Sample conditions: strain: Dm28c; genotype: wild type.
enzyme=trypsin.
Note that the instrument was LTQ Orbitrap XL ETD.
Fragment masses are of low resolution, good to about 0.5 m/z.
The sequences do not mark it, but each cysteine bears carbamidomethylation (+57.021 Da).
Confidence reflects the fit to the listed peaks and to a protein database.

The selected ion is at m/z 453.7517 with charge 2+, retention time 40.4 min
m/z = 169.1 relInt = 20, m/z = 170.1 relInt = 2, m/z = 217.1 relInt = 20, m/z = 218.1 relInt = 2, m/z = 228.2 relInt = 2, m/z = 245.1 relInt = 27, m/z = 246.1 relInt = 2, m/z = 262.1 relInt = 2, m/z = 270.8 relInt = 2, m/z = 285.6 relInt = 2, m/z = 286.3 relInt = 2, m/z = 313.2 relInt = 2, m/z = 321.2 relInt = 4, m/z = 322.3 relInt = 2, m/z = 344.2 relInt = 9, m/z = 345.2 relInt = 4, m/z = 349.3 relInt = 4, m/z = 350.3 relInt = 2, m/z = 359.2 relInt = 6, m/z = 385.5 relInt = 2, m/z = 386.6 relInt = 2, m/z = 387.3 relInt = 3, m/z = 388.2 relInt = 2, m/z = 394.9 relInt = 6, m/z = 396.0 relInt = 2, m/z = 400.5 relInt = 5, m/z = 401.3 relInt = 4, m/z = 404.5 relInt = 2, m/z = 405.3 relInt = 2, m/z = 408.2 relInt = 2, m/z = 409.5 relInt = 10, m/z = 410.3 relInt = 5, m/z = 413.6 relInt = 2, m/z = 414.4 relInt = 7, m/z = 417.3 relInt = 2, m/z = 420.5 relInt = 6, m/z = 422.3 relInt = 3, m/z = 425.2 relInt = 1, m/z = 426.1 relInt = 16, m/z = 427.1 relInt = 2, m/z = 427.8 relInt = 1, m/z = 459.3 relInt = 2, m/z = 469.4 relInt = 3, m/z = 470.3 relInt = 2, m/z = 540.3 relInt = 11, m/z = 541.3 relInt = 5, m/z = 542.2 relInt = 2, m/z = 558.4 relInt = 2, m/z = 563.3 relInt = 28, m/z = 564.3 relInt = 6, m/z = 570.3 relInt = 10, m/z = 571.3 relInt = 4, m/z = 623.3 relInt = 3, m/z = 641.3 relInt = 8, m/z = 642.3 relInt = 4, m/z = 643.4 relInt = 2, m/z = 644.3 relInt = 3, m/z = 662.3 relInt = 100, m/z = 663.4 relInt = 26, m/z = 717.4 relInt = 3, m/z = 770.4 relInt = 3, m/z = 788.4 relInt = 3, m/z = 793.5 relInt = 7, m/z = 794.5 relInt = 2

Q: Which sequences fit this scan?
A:
1) LMVLTSDK (prob. 0.99)

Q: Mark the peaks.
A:
217.1	a2
245.1	b2
262.1	y2
344.2	b3
349.3	y3
540.3	b5-H2O
541.3	b5-H2O iso1
563.3	y5
564.3	y5 iso1
644.3	y6-H2O
662.3	y6
663.4	y6 iso1
793.5	y7
794.5	y7 iso1

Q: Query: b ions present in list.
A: b2 and b3.